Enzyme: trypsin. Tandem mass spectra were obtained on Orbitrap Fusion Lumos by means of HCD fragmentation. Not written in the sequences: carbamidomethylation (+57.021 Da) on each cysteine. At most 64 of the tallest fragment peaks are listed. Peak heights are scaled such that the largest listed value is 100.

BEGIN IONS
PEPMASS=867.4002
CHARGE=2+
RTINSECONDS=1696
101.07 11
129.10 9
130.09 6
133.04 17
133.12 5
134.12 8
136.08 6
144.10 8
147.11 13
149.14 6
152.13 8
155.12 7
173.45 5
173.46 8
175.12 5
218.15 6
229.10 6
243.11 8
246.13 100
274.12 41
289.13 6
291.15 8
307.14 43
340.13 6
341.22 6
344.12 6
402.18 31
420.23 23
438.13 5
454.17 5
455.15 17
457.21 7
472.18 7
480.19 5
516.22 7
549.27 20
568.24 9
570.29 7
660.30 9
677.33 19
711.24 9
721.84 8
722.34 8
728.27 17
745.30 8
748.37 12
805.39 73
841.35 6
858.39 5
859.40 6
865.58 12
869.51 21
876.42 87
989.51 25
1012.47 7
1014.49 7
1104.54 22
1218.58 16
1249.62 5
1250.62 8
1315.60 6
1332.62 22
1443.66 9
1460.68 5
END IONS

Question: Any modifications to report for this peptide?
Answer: No modifications to list.

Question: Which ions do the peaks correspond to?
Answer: 147.11 -> y1; 307.14 -> y2; 420.23 -> y3; 549.27 -> y4; 677.33 -> y5; 748.37 -> y6; 805.39 -> y7; 876.42 -> y8; 989.51 -> y9; 1104.54 -> y10; 1218.58 -> y11; 1332.62 -> y12; 1460.68 -> y13; 274.12 -> b2; 402.18 -> b3; 516.22 -> b4; 745.30 -> b6; 129.10 -> y1-H2O; 130.09 -> y1-NH3; 289.13 -> y2-H2O; 660.30 -> y5-NH3; 859.40 -> y8-NH3; 1315.60 -> y12-NH3; 1443.66 -> y13-NH3; 721.84 -> y13-H2O^2; 722.34 -> y13-NH3^2; 728.27 -> b6-NH3; 841.35 -> b7-NH3; 133.04 -> a1; 246.13 -> a2; 858.39 -> parent-H2O^2; 243.11 -> int QN; 344.12 -> int NND; 457.21 -> int NNDI; 472.18 -> int QNND; 101.07 -> immonium Q

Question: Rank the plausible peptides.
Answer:
- CLQNNDIAGAQELCK | 99%

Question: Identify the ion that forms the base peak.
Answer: The ion observed at m/z 246.13 is a2. It represents the first 2 residues (CL), charge 1+, minus CO.

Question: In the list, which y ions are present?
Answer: y1, y2, y3, y4, y5, y6, y7, y8, y9, y10, y11, y12 and y13.

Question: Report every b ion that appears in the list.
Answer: b2, b3, b4 and b6.

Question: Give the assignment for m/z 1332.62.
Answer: The peak at m/z 1332.62 is y12: the last 12 residues (NNDIAGAQELCK), charge 1+.